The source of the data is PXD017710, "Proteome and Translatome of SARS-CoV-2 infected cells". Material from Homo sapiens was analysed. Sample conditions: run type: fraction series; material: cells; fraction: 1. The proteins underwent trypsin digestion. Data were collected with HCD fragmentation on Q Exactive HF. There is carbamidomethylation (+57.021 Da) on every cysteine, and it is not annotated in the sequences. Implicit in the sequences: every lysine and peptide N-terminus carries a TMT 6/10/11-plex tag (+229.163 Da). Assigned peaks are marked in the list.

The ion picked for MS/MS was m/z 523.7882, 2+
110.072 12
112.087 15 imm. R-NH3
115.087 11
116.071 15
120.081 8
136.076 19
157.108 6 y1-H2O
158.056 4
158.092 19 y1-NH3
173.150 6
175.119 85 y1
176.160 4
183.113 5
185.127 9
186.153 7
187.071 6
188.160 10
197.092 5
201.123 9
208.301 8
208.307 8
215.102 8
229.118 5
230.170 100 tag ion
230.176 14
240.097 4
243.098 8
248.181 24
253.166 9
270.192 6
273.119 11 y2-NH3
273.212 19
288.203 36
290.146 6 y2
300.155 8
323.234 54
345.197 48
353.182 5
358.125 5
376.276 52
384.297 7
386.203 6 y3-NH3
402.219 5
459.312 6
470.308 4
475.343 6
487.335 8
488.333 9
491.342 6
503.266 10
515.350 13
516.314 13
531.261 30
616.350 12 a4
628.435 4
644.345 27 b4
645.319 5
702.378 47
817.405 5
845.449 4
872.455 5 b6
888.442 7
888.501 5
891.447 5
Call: PSETIDR
ID confidence: possible